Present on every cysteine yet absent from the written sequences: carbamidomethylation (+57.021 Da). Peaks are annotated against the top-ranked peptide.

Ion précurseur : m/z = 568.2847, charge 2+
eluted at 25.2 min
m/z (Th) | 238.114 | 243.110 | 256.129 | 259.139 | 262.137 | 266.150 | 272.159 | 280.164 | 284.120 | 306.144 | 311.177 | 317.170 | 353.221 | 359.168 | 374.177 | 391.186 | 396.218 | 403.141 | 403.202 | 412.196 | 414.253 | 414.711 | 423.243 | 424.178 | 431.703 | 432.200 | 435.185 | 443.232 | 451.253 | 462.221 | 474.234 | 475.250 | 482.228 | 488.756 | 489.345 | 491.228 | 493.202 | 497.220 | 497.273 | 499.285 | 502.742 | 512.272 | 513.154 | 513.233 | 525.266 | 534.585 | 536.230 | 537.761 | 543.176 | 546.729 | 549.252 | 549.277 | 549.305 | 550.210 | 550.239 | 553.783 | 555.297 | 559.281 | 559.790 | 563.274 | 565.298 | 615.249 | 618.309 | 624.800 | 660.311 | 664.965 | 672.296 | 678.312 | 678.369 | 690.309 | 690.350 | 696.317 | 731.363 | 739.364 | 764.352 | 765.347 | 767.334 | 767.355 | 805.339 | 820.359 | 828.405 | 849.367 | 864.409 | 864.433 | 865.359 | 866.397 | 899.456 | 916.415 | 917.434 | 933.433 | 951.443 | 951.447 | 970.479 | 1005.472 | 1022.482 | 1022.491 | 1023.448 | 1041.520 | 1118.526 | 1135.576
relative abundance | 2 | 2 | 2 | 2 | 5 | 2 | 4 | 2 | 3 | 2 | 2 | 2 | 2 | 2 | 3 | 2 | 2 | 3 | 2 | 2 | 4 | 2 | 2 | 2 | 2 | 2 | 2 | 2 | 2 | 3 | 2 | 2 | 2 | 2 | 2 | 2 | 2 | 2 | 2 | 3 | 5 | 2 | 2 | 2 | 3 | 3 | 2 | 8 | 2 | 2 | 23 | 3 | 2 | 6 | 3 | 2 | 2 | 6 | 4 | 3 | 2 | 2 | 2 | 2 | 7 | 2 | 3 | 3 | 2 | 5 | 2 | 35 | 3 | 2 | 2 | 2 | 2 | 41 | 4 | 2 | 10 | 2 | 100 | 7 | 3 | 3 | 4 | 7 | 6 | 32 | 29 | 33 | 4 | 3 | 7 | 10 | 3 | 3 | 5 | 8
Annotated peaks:
int(ASP): 256.129
y2: 262.137
b3: 272.159
int(AFS): 306.144
y3: 391.186
int(FSAE): 435.185
y4: 462.221
int(PAFSA): 474.234
y10-H2O^2: 502.742
y5: 549.252
precursor-H2O^2: 559.281
y6-H2O: 678.312
y6: 696.317
y7: 767.355
y8: 864.409
y9-H2O: 933.433
y9: 951.443
y10-NH3: 1005.472
y10: 1022.482
Candidate: IASPAFSAEDK (firm, 99%)
PTMs: none
Chemical formula: C50H78N12O18
Theoretical neutral mass: 1134.5557 Da
Precursor mass error: -0.8 ppm
Cleavages seen: 9 of 10
Protein: ATP synthase subunit delta (atpH, B8H5I3)

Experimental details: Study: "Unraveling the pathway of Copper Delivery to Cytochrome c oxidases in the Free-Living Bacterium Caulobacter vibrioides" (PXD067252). Organism of origin: Caulobacter vibrioides NA1000. Sample details: strain: NA1000; material: whole cells. The peptides result from digestion with trypsin. The experiment used timsTOF Pro as its mass spectrometer.